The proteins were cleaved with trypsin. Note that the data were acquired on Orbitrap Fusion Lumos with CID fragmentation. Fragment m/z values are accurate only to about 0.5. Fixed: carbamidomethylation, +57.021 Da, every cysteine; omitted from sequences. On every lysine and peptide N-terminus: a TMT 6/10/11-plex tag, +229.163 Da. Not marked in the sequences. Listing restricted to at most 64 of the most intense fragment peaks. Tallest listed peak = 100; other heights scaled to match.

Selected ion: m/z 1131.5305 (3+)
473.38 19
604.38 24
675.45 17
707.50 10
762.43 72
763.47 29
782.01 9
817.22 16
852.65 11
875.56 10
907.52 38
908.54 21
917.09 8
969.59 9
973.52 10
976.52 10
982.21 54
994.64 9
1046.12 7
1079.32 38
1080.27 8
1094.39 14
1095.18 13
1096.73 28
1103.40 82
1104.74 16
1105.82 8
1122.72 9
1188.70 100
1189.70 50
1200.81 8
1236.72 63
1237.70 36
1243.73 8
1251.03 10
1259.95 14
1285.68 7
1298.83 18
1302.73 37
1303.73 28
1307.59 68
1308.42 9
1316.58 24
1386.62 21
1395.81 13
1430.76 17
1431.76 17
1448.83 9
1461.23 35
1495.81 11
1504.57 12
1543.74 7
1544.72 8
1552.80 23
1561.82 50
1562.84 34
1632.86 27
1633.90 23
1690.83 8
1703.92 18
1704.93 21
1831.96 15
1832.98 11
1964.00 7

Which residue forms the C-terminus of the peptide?
Arginine, written R.

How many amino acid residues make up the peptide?
29 residues.

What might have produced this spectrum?
SMMQSLSQNPDLAAQMQNPDTLSAMSNPR - 99%

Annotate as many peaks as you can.
473.38: y4
604.38: y5
675.45: y6
762.43: y7
875.56: y8
1188.70: y11
1302.73: y12
1430.76: y13
1079.32: y20 2+
1243.73: y23 2+
707.50: b4
907.52: b6
994.64: b7
1122.72: b8
1236.72: b9
1448.83: b11
1632.86: b13
817.22: b13 2+
1703.92: b14
852.65: b14 2+
982.21: b16 2+
1046.12: b17 2+
1103.40: b18 2+
1259.95: b21 2+
1504.57: b26 2+
1285.68: y12-NH3
1431.76: b11-NH3
976.52: y9 or b7-H2O
1316.58: b22 2+ or b10-NH3
1544.72: y14-NH3 or b12-NH3
1561.82: y14 or b12
1831.96: y17 or b15
763.47: y7 isotope
908.54: b6 isotope
1189.70: y11 isotope
1237.70: b9 isotope
1303.73: y12 isotope
1633.90: b13 isotope
1704.93: b14 isotope

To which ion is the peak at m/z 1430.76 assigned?
The ion at m/z 1430.76 is y13, corresponding to the last 13 residues (QNPDTLSAMSNPR), charge 1+.

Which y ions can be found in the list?
y4, y5, y6, y7, y8, y11, y12, y13, y20 and y23.